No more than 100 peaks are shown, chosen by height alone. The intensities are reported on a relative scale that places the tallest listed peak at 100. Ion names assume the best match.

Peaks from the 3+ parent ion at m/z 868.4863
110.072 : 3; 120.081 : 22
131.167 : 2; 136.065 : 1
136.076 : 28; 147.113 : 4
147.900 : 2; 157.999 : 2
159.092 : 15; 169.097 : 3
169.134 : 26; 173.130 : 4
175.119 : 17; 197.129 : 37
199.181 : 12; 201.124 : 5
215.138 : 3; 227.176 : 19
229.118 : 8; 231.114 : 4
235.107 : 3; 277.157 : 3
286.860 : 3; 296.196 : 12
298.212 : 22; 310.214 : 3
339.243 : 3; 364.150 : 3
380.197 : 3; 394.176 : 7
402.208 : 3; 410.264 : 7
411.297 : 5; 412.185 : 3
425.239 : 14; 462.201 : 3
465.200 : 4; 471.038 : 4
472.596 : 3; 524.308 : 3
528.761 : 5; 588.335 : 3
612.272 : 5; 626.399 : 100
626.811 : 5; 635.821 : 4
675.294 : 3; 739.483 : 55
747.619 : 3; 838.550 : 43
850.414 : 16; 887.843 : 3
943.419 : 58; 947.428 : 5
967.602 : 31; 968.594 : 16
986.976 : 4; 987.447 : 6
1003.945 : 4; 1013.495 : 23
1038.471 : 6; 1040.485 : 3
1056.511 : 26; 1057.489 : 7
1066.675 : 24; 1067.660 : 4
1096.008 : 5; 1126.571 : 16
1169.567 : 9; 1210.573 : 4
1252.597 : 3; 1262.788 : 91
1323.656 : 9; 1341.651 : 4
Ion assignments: 175.119 (y1 +R), 626.399 (y6), 739.483 (y7 +L), 838.550 (y8 +V), 967.602 (y9 +E), 1066.675 (y10 +V), 1262.788 (y12 +PV), 380.197 (b3 +EIH), 943.419 (b8), 1056.511 (b9 +I), 528.761 (b9(2+)), 1169.567 (b10 +L), 635.821 (b11(2+) +T), 1341.651 (b12 +A), 1038.471 (b9-H2O), 1252.597 (b11-H2O), 626.811 (b11-H2O(2+)), 1323.656 (b12-H2O), 215.138 (a2), 169.097 (internal-AP), 169.134 (internal-PV-CO), 197.129 (internal-PV), 199.181 (internal-IL-CO), 201.124 (internal-VE-CO), 227.176 (internal-IL), 229.118 (internal-VE), 235.107 (internal-SF), 296.196 (internal-PVV), 310.214 (internal-VLP), 425.239 (internal-PVVE), 524.308 (internal-PVVEV), 110.072 (imm(H)), 120.081 (imm(F))
Rank 1: EIHSFAEEILTAPVVEVLPAAVLR
Chance of being right: 0.99
Modified residues: none | Formula: C120H195N29O35 | Calculated monoisotopic mass: 2602.4370 Da | Matched intensity: 72% | Bonds covered: 12 of 23 | From protein: DRBM domain-containing protein (Tb03.28C22.80, Q57WD9) | Location: 1082-1105 | Taxon: Trypanosoma brucei | Observed mass: 2602.437 Da | Order taken from the database: E1-H3, S4-E8, P13-V14, P19-L23

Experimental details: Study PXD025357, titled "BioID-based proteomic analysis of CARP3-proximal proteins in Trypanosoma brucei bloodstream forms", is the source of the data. Taxonomy: Trypanosoma brucei. Experimental condition: material: cells; time: bloodstream form. The digestion used trypsin. Acquisition instrument: Q Exactive. Fragment m/z values are singly charged equivalents where a charge could be assigned, and as recorded otherwise.